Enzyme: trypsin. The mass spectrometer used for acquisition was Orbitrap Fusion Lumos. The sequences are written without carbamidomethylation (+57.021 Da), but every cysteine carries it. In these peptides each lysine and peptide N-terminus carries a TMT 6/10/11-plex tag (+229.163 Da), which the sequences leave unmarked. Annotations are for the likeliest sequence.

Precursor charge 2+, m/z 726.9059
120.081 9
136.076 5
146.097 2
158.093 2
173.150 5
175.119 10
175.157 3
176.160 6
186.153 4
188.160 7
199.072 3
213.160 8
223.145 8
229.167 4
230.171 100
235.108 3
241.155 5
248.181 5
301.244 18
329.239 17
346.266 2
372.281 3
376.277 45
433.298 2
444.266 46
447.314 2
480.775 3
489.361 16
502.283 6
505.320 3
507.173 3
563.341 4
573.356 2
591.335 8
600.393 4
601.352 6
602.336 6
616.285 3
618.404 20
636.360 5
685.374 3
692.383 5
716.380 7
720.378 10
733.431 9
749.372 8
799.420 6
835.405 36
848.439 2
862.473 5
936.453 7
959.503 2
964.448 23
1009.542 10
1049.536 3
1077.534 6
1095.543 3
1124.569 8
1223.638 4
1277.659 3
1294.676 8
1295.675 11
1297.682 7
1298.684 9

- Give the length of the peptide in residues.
  The peptide is 8 residues long.

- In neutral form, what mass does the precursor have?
  Subtract 1.00728 from the m/z and multiply the result by 2: 1451.797 Da.

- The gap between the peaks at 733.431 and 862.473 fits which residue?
  Delta = 129.042; match: glutamate (E) (residue mass 129.043).

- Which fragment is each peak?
  376.277 [y1+], 489.361 [y2+], 618.404 [y3+], 733.431 [y4+], 862.473 [y5+], 1009.542 [y6+], 1124.569 [y7+], 329.239 [b1+], 444.266 [b2+], 591.335 [b3+], 720.378 [b4+], 835.405 [b5+], 964.448 [b6+], 1077.534 [b7+], 600.393 [y3-H2O+], 301.244 [a1+], 563.341 [a3+], 692.383 [a4+], 936.453 [a6+], 1049.536 [a7+], 507.173 [int(DFED)], 120.081 [immonium F], 230.171 [intact tag]

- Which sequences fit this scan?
  VDFEDEIK, confident